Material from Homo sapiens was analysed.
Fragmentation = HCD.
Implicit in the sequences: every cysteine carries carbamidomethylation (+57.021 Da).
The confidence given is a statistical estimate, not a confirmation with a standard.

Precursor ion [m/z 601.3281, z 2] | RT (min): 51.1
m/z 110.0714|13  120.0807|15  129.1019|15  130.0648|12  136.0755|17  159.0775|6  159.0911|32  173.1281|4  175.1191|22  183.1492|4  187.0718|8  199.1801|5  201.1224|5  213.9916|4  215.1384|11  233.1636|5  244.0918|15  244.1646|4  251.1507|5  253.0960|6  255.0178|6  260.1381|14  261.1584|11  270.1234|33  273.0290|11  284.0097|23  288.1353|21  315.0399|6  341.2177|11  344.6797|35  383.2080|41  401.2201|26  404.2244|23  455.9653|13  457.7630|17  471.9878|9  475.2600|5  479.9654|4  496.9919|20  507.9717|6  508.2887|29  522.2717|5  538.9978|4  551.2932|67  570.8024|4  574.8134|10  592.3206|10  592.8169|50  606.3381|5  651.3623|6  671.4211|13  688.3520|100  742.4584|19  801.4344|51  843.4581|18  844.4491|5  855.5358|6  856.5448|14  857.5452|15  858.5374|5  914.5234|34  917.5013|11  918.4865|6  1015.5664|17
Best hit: WTLLHFSAAR (99%)
Modified residues: none
Molecular formula: C57H84N16O13
Monoisotopic mass: 1200.6404 Da
Precursor mass error: +1.1 ppm
Cleavages seen: 7 of 9
From protein: Ankyrin repeat and SOCS box protein 7 (ASB7, Q9H672)
Position in protein: 48-57
Fragment matches: 175.1191 = y1+ +R, 404.2244 = y4+ +SAA, 551.2932 = y5+ +F, 688.3520 = y6+ +H, 344.6797 = y6++, 801.4344 = y7+ +L, 914.5234 = y8+ +L, 457.7630 = y8++, 1015.5664 = y9+ +T, 508.2887 = y9++, 288.1353 = b2+ +WT, 401.2201 = b3+ +L, 651.3623 = b5+ +LH, 270.1234 = b2-H2O+, 383.2080 = b3-H2O+, 260.1381 = a2+, 592.3206 = prec-H2O++, 592.8169 = prec-NH3++, 159.0775 = internal SA, 215.1384 = internal TL, 251.1507 = internal LH, 110.0714 = imm. H, 120.0807 = imm. F, 159.0911 = imm. W